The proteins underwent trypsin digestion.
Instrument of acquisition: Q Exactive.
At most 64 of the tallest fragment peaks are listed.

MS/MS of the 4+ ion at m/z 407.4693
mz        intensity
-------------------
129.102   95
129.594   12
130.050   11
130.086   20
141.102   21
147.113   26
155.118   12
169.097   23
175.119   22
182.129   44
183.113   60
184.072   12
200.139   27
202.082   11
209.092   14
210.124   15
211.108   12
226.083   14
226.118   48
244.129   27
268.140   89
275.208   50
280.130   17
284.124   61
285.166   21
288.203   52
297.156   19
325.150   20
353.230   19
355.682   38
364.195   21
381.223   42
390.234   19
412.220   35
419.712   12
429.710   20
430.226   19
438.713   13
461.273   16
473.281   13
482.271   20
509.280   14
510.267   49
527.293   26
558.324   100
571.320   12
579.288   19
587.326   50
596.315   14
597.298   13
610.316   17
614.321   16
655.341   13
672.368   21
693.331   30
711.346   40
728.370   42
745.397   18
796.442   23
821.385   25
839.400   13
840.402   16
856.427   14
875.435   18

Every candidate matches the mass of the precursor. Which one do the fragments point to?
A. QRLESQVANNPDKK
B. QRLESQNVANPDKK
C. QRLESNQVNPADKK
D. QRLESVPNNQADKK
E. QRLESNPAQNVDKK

Selected: C, QRLESNQVNPADKK. The counts of b and y ions that match are 6 for A, 8 for B, 11 for C, 7 for D and 7 for E.

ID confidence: confident, 99%
Interpreted peaks:
129.102: y1-H2O
129.594: y2-NH3^2
130.086: y1-NH3
141.102: int PA-CO
147.113: y1
169.097: int PA
184.072: int SN-H2O
202.082: int SN
244.129: int DK
268.140: b2-NH3
275.208: y2
284.124: int PAD
285.166: b2
355.682: b6-H2O^2
381.223: b3-NH3
390.234: y3
412.220: int PADK
419.712: b7-H2O^2
461.273: y4
509.280: b4-H2O
510.267: b4-NH3
527.293: b4
558.324: y5
596.315: b5-H2O
597.298: b5-NH3
610.316: b11-H2O^2
614.321: b5
655.341: y6-NH3
672.368: y6
711.346: b6-NH3
728.370: b6
839.400: b7-NH3
856.427: b7